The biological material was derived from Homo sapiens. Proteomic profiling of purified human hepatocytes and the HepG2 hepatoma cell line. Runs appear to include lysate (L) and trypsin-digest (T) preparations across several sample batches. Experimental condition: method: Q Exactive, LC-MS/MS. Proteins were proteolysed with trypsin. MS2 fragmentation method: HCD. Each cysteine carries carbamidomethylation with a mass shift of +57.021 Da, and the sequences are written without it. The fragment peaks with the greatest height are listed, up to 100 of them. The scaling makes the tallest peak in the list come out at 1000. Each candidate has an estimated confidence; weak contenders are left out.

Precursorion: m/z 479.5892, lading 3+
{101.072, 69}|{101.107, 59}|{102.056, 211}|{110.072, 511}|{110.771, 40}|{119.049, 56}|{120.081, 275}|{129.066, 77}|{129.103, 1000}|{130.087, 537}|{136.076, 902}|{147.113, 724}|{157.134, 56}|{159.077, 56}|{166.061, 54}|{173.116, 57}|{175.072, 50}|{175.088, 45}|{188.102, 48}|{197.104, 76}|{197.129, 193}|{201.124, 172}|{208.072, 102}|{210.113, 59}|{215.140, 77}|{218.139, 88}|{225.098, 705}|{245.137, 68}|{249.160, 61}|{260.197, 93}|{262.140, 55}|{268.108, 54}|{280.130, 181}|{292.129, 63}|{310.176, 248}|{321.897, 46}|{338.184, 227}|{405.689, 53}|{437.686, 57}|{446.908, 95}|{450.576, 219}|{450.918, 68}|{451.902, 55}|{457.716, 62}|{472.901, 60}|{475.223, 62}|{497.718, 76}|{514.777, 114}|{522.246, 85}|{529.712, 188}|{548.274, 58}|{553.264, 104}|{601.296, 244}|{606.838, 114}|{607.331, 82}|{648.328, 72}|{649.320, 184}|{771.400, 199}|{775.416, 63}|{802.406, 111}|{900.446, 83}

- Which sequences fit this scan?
  SHLAKEGLYQYK (99%)

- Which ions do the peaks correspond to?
  129.103 = y1-H2O, 136.076 = Y immonium, 147.113 = y1, 225.098 = b2, 130.087 = y1-NH3, 110.072 = H immonium, 310.176 = y2, 601.296 = y4, 338.184 = b3, 450.576 = y11+++, 102.056 = E immonium, 771.400 = y6, 649.320 = b6-NH3, 606.838 = y10++, 514.777 = y8++, 900.446 = y7, 197.104 = a2, 101.072 = Q immonium, 292.129 = int(YQ), 101.107 = K immonium